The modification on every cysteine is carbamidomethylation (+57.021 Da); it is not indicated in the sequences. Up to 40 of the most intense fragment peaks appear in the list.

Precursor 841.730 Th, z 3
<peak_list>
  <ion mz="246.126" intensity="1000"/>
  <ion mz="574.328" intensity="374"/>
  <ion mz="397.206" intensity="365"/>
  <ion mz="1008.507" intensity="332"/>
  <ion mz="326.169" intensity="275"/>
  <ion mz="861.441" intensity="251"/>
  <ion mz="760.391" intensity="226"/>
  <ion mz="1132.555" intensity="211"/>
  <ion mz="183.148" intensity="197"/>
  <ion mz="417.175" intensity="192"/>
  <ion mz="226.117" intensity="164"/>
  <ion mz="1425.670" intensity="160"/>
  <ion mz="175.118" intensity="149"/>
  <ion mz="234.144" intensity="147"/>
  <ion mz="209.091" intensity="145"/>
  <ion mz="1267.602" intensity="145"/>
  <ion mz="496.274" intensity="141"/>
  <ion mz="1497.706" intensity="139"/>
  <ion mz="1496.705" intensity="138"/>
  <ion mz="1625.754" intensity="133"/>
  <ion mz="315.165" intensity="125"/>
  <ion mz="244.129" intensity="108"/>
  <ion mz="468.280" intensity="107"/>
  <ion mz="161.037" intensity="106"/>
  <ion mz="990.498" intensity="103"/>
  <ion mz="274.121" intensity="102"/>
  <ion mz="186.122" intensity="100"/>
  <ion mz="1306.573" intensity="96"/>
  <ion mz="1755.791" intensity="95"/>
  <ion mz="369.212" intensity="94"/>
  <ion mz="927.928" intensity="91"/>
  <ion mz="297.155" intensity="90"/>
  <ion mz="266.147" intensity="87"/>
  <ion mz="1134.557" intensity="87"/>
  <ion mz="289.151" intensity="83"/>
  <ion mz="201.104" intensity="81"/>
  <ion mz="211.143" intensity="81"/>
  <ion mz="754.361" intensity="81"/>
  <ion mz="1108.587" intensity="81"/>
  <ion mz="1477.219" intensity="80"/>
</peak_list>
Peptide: CIPLDAVEEAGTCVFTGEPSSKR [good, 90%]
PTMs: only the fixed ones | Bonds covered: 10 of 22 | Protein: Proline--tRNA ligase (proS, A5FA31) | Measured neutral mass: 2522.168 Da
Peaks accounted for:
246.126  a2
574.328  y5
397.206  internal-PLDA
1008.507  y9
326.169  internal-PLD
861.441  y8
760.391  y7
183.148  internal-IP-CO
1425.670  y13
175.118  y1
1267.602  y11
496.274  internal-PLDAV
1497.706  y14 13C
1496.705  y14
1625.754  y15
990.498  y9-H2O
274.121  b2
211.143  internal-IP

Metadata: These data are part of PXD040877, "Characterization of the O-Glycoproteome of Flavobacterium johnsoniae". Sample source (organism): Flavobacterium johnsoniae UW101. Proteins were subjected to digestion with trypsin. Spectra from Orbitrap Fusion Lumos.